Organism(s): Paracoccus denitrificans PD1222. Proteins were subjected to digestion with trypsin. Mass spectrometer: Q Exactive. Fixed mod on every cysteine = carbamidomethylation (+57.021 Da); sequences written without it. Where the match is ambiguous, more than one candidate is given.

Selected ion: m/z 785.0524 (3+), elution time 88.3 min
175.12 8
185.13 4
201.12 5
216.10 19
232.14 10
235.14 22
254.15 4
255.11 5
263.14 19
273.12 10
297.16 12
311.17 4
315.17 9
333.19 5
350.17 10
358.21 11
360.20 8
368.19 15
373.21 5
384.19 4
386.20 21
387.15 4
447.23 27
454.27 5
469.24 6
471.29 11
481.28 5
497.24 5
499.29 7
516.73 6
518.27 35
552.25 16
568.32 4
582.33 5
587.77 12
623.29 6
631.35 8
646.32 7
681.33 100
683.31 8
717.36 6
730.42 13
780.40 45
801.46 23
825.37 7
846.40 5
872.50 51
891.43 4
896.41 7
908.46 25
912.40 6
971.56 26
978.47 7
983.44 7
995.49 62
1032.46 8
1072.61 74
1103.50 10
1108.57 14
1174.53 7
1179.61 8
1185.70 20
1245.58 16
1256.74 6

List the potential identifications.
#1 VYSPAQAEADAAAISQVYASQGR (confident, 99%)

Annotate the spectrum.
[(175.12, "y1"), (185.13, "int(AI)"), (201.12, "int(IS)"), (216.10, "int(SQ)"), (232.14, "y2"), (235.14, "a2"), (255.11, "int(SQG-H2O)"), (263.14, "b2"), (273.12, "int(SQG)"), (297.16, "int(PAQ)"), (350.17, "b3"), (360.20, "y3"), (368.19, "int(PAQA)"), (384.19, "int(SPAQ)"), (387.15, "int(AEAD)"), (497.24, "int(PAQAE)"), (646.32, "b6"), (681.33, "y6"), (717.36, "b7"), (780.40, "y7"), (846.40, "b8"), (891.43, "y8-NH3"), (908.46, "y8"), (978.47, "y9-NH3"), (995.49, "y9"), (1032.46, "b10"), (1103.50, "b11"), (1108.57, "y10"), (1174.53, "b12"), (1179.61, "y11"), (1245.58, "b13")]
Probably co-isolated: LGGSAITVAAVNALASR, charge 2, m/z 785.95; its peaks: b4 315.17, y3 333.19, b5 386.20, b6 499.29, y6 631.35, y7 730.42, y8 801.46, y9 872.50, y10 971.56, y11 1072.61, y12 1185.70, y13 1256.74